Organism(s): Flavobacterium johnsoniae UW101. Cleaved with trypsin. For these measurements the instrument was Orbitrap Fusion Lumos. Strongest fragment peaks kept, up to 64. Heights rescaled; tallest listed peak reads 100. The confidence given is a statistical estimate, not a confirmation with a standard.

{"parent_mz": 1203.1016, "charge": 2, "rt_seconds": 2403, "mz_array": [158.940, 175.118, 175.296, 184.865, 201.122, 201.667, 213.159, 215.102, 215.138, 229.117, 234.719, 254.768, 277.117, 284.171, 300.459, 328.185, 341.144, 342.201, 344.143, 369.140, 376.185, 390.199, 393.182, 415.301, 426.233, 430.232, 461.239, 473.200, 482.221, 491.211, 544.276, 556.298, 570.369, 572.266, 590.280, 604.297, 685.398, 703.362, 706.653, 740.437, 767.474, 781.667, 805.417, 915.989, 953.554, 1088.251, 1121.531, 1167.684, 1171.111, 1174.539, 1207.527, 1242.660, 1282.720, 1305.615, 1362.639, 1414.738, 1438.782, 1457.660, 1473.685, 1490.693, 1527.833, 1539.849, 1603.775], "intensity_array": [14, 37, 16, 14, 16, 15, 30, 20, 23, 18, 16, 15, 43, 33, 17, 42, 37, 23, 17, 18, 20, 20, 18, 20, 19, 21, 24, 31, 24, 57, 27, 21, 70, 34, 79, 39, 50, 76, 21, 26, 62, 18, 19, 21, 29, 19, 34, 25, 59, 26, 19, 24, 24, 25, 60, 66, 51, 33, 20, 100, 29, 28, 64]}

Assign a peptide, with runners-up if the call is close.
EFVDVLVIGAGPSGC[+57.0215]VSASYLHK, 0.99

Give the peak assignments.
y2+: 284.171
y7+: 805.417
y10+: 1121.531
y12+: 1305.615
y13+: 1362.639
y15+: 1490.693
y16+: 1603.775
b2+: 277.117
b3+: 376.185
b4+: 491.211
b5+: 590.280
b6+: 703.362
y15-NH3+: 1473.685
b4-H2O+: 473.200
b5-H2O+: 572.266
internal DVL: 328.185
internal FVDV: 461.239

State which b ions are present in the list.
b2, b3, b4, b5 and b6.

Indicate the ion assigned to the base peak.
It is y15+ at m/z 1490.693: the last 15 residues (GAGPSGCVSASYLHK), charge 1+.

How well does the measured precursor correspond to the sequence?
The calculated m/z comes out at 1203.1121, for an error of -8.7 ppm.